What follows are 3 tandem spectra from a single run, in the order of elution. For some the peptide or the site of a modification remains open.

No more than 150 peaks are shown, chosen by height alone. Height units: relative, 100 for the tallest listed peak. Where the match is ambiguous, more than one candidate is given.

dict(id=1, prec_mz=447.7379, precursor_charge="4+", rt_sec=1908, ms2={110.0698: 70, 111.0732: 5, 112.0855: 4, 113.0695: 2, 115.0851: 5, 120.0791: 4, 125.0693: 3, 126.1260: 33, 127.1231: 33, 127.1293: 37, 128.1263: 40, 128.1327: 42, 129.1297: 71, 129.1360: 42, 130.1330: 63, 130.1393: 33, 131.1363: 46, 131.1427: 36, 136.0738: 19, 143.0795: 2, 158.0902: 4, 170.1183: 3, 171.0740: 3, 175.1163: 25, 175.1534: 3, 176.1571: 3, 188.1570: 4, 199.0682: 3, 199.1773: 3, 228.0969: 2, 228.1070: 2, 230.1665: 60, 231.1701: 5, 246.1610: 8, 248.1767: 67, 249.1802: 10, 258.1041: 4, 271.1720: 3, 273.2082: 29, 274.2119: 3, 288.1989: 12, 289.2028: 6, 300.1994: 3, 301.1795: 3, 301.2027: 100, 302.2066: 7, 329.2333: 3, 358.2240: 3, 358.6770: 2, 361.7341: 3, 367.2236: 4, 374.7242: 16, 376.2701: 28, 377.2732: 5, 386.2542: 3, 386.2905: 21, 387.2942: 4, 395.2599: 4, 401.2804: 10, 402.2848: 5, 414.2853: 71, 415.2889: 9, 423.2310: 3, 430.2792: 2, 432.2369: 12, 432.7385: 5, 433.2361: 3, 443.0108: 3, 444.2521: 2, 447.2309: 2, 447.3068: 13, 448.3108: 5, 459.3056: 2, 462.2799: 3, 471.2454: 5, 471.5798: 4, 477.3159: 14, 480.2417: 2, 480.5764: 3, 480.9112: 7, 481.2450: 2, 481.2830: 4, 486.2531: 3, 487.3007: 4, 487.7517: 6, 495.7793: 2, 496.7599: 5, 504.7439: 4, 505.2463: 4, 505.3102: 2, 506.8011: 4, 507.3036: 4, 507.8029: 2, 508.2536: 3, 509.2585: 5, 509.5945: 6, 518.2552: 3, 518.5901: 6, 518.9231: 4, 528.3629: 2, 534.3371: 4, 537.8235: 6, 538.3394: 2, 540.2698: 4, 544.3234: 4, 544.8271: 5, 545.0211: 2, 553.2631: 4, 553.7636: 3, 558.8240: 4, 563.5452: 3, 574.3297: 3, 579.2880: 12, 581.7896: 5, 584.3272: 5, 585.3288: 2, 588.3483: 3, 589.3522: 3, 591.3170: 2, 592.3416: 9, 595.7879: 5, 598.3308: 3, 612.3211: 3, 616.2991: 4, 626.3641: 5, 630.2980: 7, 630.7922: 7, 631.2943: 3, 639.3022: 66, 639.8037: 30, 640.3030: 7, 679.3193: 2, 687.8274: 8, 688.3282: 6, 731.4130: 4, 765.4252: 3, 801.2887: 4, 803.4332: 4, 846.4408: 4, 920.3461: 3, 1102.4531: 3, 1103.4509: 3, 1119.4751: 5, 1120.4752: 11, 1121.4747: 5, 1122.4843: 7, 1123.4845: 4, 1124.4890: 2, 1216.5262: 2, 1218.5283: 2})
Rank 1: [TMT6plex]-ALPDT[Dehydrated]SEDRDTK[TMT6plex]
Estimated probability: 0.70
Other possibilities: [TMT6plex]-ALPDTS[Dehydrated]EDRDTK[TMT6plex] (prob. 0.10); [TMT6plex]-ALPDTSE[Dehydrated]DRDTK[TMT6plex] (prob. 0.05)
Fragment assignments, assuming the first: [(112.09, "imm(R-NH3)"), (126.13, "reporter"), (127.12, "reporter"), (127.13, "reporter"), (128.13, "reporter"), (128.13, "reporter"), (129.13, "reporter"), (129.14, "reporter"), (130.13, "reporter"), (130.14, "reporter"), (131.14, "reporter"), (131.14, "reporter"), (143.08, "internal-T[Dehydrated]S-CO"), (171.07, "internal-T[Dehydrated]S"), (199.07, "internal-DT[Dehydrated]"), (230.17, "whole tag"), (231.17, "whole tag isotope"), (273.21, "a1+"), (274.21, "a1+ isotope"), (301.20, "b1+"), (302.21, "b1+ isotope"), (374.72, "y4++"), (376.27, "y1+"), (377.27, "y1+ isotope"), (386.29, "a2+"), (387.29, "a2+ isotope"), (414.29, "b2+"), (415.29, "b2+ isotope"), (423.23, "y5-H2O++"), (432.24, "y5++"), (432.74, "y5++ isotope"), (433.24, "y5++ 2nd isotope"), (459.31, "y2-H2O+"), (477.32, "y2+"), (487.75, "y6-H2O++"), (496.76, "y6++"), (540.27, "y7++"), (574.33, "y3-H2O+"), (581.79, "y8++"), (592.34, "y3+"), (626.36, "b4+"), (630.30, "y9-H2O++"), (639.30, "y9++"), (639.80, "y9++ isotope"), (640.30, "y9++ 2nd isotope"), (679.32, "y10-NH3++"), (687.83, "y10++"), (688.33, "y10++ isotope"), (731.41, "y4-NH3+"), (846.44, "y5-NH3+")]

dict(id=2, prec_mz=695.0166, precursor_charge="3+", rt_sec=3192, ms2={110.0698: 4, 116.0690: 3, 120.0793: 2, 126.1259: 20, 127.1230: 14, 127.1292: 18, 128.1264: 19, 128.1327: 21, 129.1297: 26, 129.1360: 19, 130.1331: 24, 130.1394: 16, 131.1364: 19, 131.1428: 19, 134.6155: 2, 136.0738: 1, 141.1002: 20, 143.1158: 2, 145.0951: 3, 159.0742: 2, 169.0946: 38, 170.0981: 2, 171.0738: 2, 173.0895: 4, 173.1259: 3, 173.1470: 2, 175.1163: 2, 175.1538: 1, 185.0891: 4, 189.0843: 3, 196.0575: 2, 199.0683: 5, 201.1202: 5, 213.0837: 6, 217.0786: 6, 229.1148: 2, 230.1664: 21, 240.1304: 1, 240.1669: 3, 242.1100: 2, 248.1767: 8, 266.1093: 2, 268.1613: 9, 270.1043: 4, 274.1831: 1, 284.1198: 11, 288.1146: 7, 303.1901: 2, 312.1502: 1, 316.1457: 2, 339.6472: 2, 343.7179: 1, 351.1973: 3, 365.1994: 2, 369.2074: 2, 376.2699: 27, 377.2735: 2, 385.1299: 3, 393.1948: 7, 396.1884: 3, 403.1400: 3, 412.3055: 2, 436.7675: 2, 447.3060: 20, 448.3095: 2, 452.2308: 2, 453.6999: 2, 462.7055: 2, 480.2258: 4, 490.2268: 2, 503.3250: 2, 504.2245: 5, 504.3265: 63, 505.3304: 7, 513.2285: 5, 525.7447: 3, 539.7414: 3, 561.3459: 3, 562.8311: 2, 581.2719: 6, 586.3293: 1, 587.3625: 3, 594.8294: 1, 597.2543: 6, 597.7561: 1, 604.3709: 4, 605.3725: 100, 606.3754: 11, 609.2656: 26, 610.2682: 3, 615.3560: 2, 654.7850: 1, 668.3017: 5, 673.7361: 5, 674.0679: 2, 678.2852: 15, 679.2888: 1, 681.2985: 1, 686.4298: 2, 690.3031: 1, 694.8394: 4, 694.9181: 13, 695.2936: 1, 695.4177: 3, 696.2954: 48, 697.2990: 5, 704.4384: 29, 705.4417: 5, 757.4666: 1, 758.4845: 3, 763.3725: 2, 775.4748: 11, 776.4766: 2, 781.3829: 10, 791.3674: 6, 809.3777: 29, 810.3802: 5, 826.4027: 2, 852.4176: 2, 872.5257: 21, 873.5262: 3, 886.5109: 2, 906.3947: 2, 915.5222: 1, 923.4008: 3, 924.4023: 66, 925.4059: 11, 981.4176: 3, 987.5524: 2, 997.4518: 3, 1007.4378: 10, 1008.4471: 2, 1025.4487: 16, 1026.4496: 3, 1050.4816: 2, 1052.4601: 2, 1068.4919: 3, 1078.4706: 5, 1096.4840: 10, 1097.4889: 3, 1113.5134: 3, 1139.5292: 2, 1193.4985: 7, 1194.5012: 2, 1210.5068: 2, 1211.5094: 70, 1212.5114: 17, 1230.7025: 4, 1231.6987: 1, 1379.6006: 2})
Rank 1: [TMT6plex]-M[Dioxidation]SESLDTADPAVTGAK[TMT6plex]
Estimated probability: 0.90
Other possibilities: none found
Fragment assignments: [(126.13, "reporter"), (127.12, "reporter"), (127.13, "reporter"), (128.13, "reporter"), (128.13, "reporter"), (129.13, "reporter"), (129.14, "reporter"), (130.13, "reporter"), (130.14, "reporter"), (131.14, "reporter"), (131.14, "reporter"), (141.10, "internal-PA-CO"), (145.10, "internal-TA-CO"), (159.07, "internal-TG"), (169.09, "internal-PA"), (170.10, "internal-PA isotope"), (173.09, "internal-TA"), (173.13, "internal-SL-CO"), (185.09, "internal-DP-CO"), (189.08, "internal-SE-CO"), (199.07, "internal-SE-H2O"), (201.12, "internal-SL"), (213.08, "internal-DP"), (217.08, "internal-SE"), (229.11, "internal-LD"), (230.17, "whole tag"), (268.16, "internal-PAV"), (270.10, "internal-DTA-H2O"), (284.12, "internal-ADP"), (288.11, "internal-DTA"), (303.19, "y4++"), (316.15, "internal-SLD"), (343.72, "y5-H2O++"), (365.20, "a1+"), (369.21, "internal-PAVT"), (376.27, "y1+"), (377.27, "y1+ isotope"), (393.19, "b1+"), (403.14, "internal-DTAD"), (436.77, "y7++"), (447.31, "y2+"), (448.31, "y2+ isotope"), (452.23, "a2+"), (480.23, "b2+"), (504.33, "y3+"), (505.33, "y3+ isotope"), (581.27, "a3+"), (587.36, "y4-H2O+"), (605.37, "y4+"), (606.38, "y4+ isotope"), (609.27, "b3+"), (610.27, "b3+ isotope"), (678.29, "b4-H2O+"), (679.29, "b4-H2O+ isotope"), (686.43, "y5-H2O+"), (704.44, "y5+"), (705.44, "y5+ isotope"), (757.47, "y6-H2O+"), (775.47, "y6+"), (776.48, "y6+ isotope"), (781.38, "a5+"), (791.37, "b5-H2O+"), (809.38, "b5+"), (810.38, "b5+ isotope"), (872.53, "y7+"), (873.53, "y7+ isotope"), (906.39, "b6-H2O+"), (924.40, "b6+"), (925.41, "b6+ isotope"), (987.55, "y8+"), (997.45, "a7+"), (1007.44, "b7-H2O+"), (1008.45, "b7-H2O+ isotope"), (1025.45, "b7+"), (1026.45, "b7+ isotope"), (1068.49, "a8+"), (1078.47, "b8-H2O+"), (1096.48, "b8+"), (1097.49, "b8+ isotope"), (1193.50, "b9-H2O+"), (1194.50, "b9-H2O+ isotope"), (1211.51, "b9+"), (1212.51, "b9+ isotope"), (1379.60, "b11+")]

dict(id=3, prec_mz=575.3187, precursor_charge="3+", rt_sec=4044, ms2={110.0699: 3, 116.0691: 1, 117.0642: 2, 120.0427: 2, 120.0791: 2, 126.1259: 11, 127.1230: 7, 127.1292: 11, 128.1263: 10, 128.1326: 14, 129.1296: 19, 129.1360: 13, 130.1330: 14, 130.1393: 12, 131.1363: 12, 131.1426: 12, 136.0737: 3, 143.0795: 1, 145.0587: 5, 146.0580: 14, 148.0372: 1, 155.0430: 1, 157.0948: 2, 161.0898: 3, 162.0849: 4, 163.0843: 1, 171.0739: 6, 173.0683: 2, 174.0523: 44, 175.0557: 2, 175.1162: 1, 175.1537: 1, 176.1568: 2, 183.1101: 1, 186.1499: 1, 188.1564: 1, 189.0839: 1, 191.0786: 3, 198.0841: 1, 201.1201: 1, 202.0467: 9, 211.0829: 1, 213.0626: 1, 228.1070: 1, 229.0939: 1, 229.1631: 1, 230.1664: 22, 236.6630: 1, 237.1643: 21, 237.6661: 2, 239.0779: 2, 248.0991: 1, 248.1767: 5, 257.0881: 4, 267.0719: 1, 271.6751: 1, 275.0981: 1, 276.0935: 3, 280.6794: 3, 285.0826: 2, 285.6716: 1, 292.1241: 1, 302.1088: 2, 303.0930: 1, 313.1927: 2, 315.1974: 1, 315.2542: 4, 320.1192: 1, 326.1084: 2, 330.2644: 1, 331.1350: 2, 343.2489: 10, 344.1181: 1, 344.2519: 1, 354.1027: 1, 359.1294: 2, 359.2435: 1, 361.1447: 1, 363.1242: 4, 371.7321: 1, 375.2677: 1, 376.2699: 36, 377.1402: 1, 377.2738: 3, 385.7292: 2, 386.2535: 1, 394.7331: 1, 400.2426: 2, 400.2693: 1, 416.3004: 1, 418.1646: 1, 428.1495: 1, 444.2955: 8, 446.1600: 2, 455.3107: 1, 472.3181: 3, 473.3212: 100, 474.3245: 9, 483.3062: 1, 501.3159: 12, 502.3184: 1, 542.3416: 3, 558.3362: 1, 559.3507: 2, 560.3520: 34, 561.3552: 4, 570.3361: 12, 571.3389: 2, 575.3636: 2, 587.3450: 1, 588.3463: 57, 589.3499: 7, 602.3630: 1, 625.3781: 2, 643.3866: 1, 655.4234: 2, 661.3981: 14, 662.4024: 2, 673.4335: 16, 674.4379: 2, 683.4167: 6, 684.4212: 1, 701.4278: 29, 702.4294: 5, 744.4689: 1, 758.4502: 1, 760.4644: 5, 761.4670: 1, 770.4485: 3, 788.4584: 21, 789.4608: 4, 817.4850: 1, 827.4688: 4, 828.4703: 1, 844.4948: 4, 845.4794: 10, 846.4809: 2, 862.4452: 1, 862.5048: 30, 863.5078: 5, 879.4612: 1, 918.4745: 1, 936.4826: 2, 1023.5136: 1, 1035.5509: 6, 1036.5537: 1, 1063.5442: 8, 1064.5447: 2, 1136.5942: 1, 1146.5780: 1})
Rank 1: [TMT6plex]-LTGSLSGW[Dioxidation]TSPK[TMT6plex]
Estimated probability: 0.90
Other possibilities: none found
Fragment assignments: [(117.06, "internal-GS-CO"), (126.13, "reporter"), (127.12, "reporter"), (127.13, "reporter"), (128.13, "reporter"), (128.13, "reporter"), (129.13, "reporter"), (129.14, "reporter"), (130.13, "reporter"), (130.14, "reporter"), (131.14, "reporter"), (131.14, "reporter"), (145.06, "internal-GS"), (161.09, "internal-TS-CO"), (171.07, "internal-TS-H2O"), (183.11, "internal-SL-H2O"), (189.08, "internal-TS"), (201.12, "internal-SL"), (230.17, "whole tag"), (237.16, "y2++"), (237.67, "y2++ isotope"), (248.10, "internal-GW[Dioxidation]-CO"), (271.68, "y3-H2O++"), (276.09, "internal-GW[Dioxidation]"), (280.68, "y3++"), (292.12, "internal-W[Dioxidation]T-CO"), (302.11, "internal-W[Dioxidation]T-H2O"), (315.25, "a1+"), (320.12, "internal-W[Dioxidation]T"), (343.25, "b1+"), (344.25, "b1+ isotope"), (359.13, "internal-GW[Dioxidation]T-H2O"), (359.24, "y1-NH3+"), (363.12, "internal-SGW[Dioxidation]"), (376.27, "y1+"), (377.14, "internal-GW[Dioxidation]T"), (377.27, "y1+ isotope"), (416.30, "a2+"), (444.30, "b2+"), (455.31, "y2-H2O+"), (473.32, "y2+"), (474.32, "y2+ isotope"), (483.31, "b3-H2O+"), (501.32, "b3+"), (502.32, "b3+ isotope"), (542.34, "y3-H2O+"), (560.35, "y3+"), (561.36, "y3+ isotope"), (570.34, "b4-H2O+"), (571.34, "b4-H2O+ isotope"), (588.35, "b4+"), (589.35, "b4+ isotope"), (643.39, "y4-H2O+"), (661.40, "y4+"), (662.40, "y4+ isotope"), (673.43, "a5+"), (674.44, "a5+ isotope"), (683.42, "b5-H2O+"), (684.42, "b5-H2O+ isotope"), (701.43, "b5+"), (702.43, "b5+ isotope"), (760.46, "a6+"), (761.47, "a6+ isotope"), (770.45, "b6-H2O+"), (788.46, "b6+"), (789.46, "b6+ isotope"), (817.49, "a7+"), (827.47, "b7-H2O+"), (828.47, "b7-H2O+ isotope"), (845.48, "b7+"), (846.48, "b7+ isotope"), (862.45, "y5-NH3+"), (879.46, "y5+"), (918.47, "y6-H2O+"), (936.48, "y6+"), (1023.51, "y7+"), (1035.55, "a8+"), (1036.55, "a8+ isotope"), (1063.54, "b8+"), (1064.54, "b8+ isotope"), (1136.59, "y8+"), (1146.58, "b9-H2O+")]

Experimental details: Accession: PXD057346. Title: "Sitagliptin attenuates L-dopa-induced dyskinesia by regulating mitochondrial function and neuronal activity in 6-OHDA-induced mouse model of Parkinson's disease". The sample derives from Mus musculus. Sample conditions: run type: fraction series; material: striatum; mixed conditions: vehicle + L-dopa and sitagliptin + L-dopa; fraction: fraction 01. Peptides were produced with trypsin as the protease. Mass spectrometer Orbitrap Exploris 240, fragmentation HCD.